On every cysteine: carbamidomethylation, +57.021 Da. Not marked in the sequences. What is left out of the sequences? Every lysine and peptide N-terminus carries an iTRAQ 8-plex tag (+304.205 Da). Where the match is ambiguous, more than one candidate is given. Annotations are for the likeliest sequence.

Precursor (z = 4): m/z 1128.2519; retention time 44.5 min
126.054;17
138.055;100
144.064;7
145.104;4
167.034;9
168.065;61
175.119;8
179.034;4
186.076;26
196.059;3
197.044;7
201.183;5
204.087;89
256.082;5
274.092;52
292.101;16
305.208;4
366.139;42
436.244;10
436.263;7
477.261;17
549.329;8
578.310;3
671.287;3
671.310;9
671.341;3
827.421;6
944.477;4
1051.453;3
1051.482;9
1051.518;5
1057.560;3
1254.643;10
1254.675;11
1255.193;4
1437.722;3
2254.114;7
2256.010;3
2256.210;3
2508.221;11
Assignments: none
Suggested sequence: no peptide assigned
Neutral mass: 4508.978 Da

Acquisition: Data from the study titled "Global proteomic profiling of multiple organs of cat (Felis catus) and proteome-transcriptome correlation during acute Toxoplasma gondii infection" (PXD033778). Species of origin: Felis catus. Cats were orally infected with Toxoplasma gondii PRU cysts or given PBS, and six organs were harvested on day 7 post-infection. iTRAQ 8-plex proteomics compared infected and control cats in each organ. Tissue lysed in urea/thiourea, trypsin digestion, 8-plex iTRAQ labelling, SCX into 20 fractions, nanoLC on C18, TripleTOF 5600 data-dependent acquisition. The sample: time: 7 days post-infection. Digestion enzyme: trypsin. The mass spectrometer was TripleTOF 5600.